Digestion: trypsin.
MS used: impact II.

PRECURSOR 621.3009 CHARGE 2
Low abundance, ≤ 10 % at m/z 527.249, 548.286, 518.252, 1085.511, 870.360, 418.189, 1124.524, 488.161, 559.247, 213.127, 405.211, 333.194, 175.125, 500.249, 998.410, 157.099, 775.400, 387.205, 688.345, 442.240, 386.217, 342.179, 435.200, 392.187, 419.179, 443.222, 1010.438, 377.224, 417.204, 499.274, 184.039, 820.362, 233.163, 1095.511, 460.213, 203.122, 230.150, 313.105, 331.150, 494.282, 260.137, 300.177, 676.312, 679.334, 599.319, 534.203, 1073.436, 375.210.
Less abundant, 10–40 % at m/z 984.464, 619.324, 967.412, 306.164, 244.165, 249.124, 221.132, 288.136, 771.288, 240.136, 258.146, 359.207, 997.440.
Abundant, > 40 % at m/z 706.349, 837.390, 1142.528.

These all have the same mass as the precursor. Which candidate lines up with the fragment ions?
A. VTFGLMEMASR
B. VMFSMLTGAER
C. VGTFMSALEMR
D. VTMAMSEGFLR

C
The b and y ion matches total 4 for A, 1 for B, 12 for C and 1 for D.

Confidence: 99%
Peaks accounted for: 306.164 -> y2 +MR; 435.200 -> y3 +E; 548.286 -> y4 +L; 619.324 -> y5 +A; 706.349 -> y6 +S; 837.390 -> y7 +M; 984.464 -> y8 +F; 1085.511 -> y9 +T; 1142.528 -> y10 +G; 157.099 -> b2 +VG; 258.146 -> b3 +T; 405.211 -> b4 +F; 688.345 -> y6-H2O; 820.362 -> y7-NH3; 1124.524 -> y10-H2O; 240.136 -> b3-H2O; 387.205 -> b4-H2O; 518.252 -> b5-H2O; 676.312 -> b7-H2O; 230.150 -> a3; 249.124 -> int(TF)